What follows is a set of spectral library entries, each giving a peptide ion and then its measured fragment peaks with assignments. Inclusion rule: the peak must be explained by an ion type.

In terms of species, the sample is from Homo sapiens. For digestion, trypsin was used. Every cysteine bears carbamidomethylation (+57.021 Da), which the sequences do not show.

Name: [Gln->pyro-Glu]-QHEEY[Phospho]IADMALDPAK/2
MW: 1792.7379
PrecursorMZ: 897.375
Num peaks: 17
249.100 69 b_2
315.202 87 y_3
378.142 70 b_3
614.349 90 y_6
708.822 63 y_12^2+
745.397 32 y_7
750.215 96 b_5
788.801 39 b_13^2+
860.432 43 y_8
863.296 47 b_6
888.875 56 precursor-17^2+
931.453 93 y_9
934.328 61 b_7
1049.367 100 b_8
1180.405 35 b_9
1364.521 17 b_11
1527.658 33 y_13-18
Match confidence: 0.99

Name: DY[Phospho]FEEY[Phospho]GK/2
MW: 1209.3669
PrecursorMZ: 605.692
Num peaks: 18
331.073 49 a_2
359.069 38 b_2
430.100 9 internal EY[Phospho]G
447.163 27 y_3
488.118 3 b_3-18
506.133 20 b_3
548.185 14 y_7^2+
558.198 27 y_4-18
576.207 40 y_4
596.686 19 precursor-18^2+
635.170 3 b_4
687.237 62 y_5-18
705.250 67 y_5
834.322 4 y_6-18
835.295 5 y_6-17
852.321 100 y_6
1007.257 4 b_6
1210.380 90 precursor
Match confidence: 0.99

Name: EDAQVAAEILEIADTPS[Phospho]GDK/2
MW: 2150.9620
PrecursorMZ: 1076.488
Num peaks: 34
543.242 1 b_5
583.209 6 y_5
586.278 2 y_6-98
614.275 5 b_6
667.312 3 b_7-18
668.294 3 b_7-17
684.261 6 y_6
685.313 4 b_7
701.319 2 y_7-98
772.350 5 y_8-98
814.357 9 b_8
870.322 11 y_8
885.429 4 y_9-98
910.416 3 b_9-17
918.935 2 y_17^2+
927.446 8 b_9
983.410 4 y_9
1014.474 1 y_10-98
1022.524 2 b_10-18
1023.509 2 b_10-17
1027.499 5 precursor-98^2+
1040.526 2 b_10
1067.499 2 precursor-18^2+
1067.977 8 precursor-17^2+
1112.458 5 y_10
1169.568 2 b_11
1225.527 2 y_11
1240.636 1 y_12-98
1467.677 2 y_13
1551.759 1 b_15-18
1569.776 2 b_15
1591.701 7 y_15-18
1609.737 3 y_15
2151.972 100 precursor
Match confidence: 0.90
Next best: EDAQVAAEILEIADT[Phospho]PSGDK (confidence 0.05)